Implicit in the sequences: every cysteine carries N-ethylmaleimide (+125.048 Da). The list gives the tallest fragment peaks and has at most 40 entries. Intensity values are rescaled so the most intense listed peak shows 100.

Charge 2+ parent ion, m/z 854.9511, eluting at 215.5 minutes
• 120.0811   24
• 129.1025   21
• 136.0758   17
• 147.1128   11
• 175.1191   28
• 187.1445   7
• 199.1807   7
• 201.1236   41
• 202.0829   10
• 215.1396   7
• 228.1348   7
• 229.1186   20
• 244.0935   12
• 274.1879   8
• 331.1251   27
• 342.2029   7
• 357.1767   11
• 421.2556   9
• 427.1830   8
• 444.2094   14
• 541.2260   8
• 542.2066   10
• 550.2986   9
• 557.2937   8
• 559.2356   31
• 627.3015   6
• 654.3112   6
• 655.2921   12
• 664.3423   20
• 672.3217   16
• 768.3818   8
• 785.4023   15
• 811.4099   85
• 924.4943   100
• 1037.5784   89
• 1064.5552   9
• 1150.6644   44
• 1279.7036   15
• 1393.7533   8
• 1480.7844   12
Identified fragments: y1 (175.1191), y2 (274.1879), y3 (421.2556), y4 (550.2986), y5 (664.3423), y6 (811.4099), y7 (924.4943), y8 (1037.5784), y9 (1150.6644), y10 (1279.7036), y11 (1393.7533), y12 (1480.7844), b2 (229.1186), b5 (559.2356), b6 (672.3217), b7 (785.4023), b5-18 (541.2260), b5-17 (542.2066), b6-18 (654.3112), b6-17 (655.2921), b7-17 (768.3818), a2 (201.1236), internal-SN (202.0829), internal-NE (244.0935), internal-SNE (331.1251), internal-NEL (357.1767), internal-ISNE (444.2094), immonium F (120.0811)
Proposed peptide: DISNELLIFNEFVR, probability 99%
Mods: none
Chemical formula: C78H121N19O24
Calculated monoisotopic mass: 1707.8832 Da
Error: +2.6 ppm
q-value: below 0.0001
Organism: Drosophila melanogaster
Residues whose order the peaks leave open: D1-I2

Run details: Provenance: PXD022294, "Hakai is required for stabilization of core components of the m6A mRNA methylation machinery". Species of origin: Drosophila melanogaster. Sample conditions: strain: S2R+; material: cells; genotype: control knockdown (lacZ dsRNA). Protein cleavage by trypsin. Data were collected with HCD fragmentation on Q Exactive Plus.